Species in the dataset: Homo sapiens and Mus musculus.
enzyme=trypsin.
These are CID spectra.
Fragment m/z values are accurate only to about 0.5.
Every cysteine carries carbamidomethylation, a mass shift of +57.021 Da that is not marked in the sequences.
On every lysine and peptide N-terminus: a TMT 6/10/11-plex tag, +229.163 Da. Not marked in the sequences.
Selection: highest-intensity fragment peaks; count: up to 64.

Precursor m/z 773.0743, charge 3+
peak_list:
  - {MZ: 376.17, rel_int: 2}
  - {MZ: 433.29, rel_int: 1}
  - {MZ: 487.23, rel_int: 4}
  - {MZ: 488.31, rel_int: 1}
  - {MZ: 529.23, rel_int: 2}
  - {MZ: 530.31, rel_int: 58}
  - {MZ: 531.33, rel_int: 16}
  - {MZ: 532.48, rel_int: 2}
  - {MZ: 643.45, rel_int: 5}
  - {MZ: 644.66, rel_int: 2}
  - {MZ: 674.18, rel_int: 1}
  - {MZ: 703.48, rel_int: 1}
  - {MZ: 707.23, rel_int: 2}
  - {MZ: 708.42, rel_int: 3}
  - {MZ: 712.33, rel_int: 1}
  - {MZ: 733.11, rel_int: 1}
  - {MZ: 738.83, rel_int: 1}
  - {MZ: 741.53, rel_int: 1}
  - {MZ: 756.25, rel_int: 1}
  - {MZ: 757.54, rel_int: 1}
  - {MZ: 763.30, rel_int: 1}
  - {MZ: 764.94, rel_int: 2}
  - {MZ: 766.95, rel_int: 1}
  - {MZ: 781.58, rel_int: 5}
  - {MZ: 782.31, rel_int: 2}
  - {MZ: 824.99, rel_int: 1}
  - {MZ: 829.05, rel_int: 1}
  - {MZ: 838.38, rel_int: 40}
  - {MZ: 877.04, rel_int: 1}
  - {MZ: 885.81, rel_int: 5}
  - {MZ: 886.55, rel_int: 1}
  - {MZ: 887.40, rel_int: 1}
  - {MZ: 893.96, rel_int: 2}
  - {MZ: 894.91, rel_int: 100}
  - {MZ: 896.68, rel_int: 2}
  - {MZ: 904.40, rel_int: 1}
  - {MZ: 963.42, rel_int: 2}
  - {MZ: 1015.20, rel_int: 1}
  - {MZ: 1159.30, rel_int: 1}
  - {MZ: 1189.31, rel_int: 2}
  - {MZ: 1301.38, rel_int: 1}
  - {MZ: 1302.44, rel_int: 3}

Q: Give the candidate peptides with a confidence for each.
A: EQPQSSSGESWELLPGK
Reliability: almost certain, 99%
Competing matches: -

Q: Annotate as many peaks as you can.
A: y3 at 530.31, y4 at 643.45, b2 at 487.23, b13^2 at 838.38, b14^2 at 894.91, y11-H2O^2 at 707.23, b2 M+1 at 488.31, y3 M+1 at 531.33

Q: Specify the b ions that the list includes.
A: b2, b13 and b14.

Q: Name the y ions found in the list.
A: y3 and y4.

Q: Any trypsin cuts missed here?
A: Zero missed sites.

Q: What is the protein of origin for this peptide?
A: E3 ubiquitin-protein ligase Praja-1 (Pja1, O55176, Mus musculus), residues 335 to 351.